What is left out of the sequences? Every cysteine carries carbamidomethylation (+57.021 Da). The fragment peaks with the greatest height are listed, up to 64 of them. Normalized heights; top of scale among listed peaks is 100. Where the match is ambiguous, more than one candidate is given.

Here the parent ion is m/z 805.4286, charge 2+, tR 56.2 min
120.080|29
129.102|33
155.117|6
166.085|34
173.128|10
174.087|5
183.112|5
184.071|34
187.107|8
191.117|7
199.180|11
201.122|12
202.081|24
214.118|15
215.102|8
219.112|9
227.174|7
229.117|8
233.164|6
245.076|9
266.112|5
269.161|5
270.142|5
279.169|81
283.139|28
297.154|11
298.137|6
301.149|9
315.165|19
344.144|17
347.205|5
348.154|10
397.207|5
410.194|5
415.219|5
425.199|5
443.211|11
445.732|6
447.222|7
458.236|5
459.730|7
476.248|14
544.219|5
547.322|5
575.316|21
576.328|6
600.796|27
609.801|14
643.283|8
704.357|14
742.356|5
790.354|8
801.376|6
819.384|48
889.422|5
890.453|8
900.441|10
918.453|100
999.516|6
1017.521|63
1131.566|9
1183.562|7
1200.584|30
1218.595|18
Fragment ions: 166.085 [y(1)], 279.169 [y(2)], 347.205 [b(3)], 476.248 [b(4)], 575.316 [b(5)], 704.357 [b(6)], 819.384 [b(7)], 410.194 [b(7)²⁺], 918.453 [b(8)], 459.730 [b(8)²⁺], 1017.521 [b(9)], 1131.566 [b(10)], 1218.595 [b(11)], 609.801 [b(11)²⁺], 458.236 [b(4)-H2O], 801.376 [b(7)-H2O], 900.441 [b(8)-H2O], 999.516 [b(9)-H2O], 1200.584 [b(11)-H2O], 600.796 [b(11)-H2O²⁺], 547.322 [a(5)], 890.453 [a(8)], 173.128 [int SI-CO], 174.087 [int NS-CO], 183.112 [int SI-H2O], 184.071 [int NS-H2O], 187.107 [int DV-CO], 191.117 [int FA-CO], 199.180 [int IL-CO], 201.122 [int SI], 202.081 [int NS], 214.118 [int VN], 215.102 [int DV], 219.112 [int FA], 227.174 [int IL], 229.117 [int EV], 245.076 [int ED], 283.139 [int VNS-H2O], 297.154 [int NSI-H2O], 301.149 [int VNS], 315.165 [int NSI], 344.144 [int VED], 348.154 [int FAE], 443.211 [int VEDV], 447.222 [int FAEV], 120.080 [immonium F]
Proposed peptide: KFAEVEDVVNSILF
Posterior probability: 0.99
Modified residues: none
Theoretical neutral mass: 1608.8399 Da
Intensity explained: 87%
Bond coverage: 11 of 13
Specificity: one end was not made by the enzyme
Stretches of unproven order: K1-A3

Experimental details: Protein digestion was performed with trypsin. The peptide ions were fragmented by HCD.